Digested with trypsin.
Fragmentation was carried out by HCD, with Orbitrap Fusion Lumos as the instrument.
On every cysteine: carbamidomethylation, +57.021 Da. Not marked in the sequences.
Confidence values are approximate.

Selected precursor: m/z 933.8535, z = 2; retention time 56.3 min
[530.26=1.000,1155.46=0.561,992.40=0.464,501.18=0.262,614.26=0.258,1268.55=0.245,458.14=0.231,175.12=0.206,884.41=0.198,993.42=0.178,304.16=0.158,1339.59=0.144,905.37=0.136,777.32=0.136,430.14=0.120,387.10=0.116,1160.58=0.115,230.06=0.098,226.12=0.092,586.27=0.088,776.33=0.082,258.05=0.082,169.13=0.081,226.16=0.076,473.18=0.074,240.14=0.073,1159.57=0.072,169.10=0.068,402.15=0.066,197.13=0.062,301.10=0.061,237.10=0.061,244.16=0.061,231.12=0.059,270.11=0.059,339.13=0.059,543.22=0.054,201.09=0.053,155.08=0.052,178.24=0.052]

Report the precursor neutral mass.
It comes to 1865.692 Da, via (m/z − 1.00728) × 2.

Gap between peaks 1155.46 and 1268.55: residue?
Taking the difference yields 113.09, in agreement with leucine or isoleucine (L/I), residue mass 113.08.

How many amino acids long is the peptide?
15 residues.

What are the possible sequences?
AS(+79.97)CEALYSEMDPEER [0.99]

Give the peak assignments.
175.12: y_1 +R
304.16: y_2 +E
530.26: y_4 +PE
776.33: y_6 +MD
905.37: y_7 +E
992.40: y_8 +S
1155.46: y_9 +Y
1268.55: y_10 +L
1339.59: y_11 +A
301.10: b_3-H3PO4
430.14: b_4-H3PO4
501.18: b_5-H3PO4
614.26: b_6-H3PO4
777.32: b_7-H3PO4
201.09: internal EA

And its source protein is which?
Voltage-dependent N-type calcium channel subunit alpha-1B (Cacna1b, O55017), residues 782 to 796.

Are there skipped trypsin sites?
Zero missed sites.

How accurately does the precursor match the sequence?
Theoretical m/z = 933.8497, thus error = +4.0 ppm.

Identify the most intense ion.
Ion y_4 is the peak at m/z 530.26: the last 4 residues (PEER), charge 1+.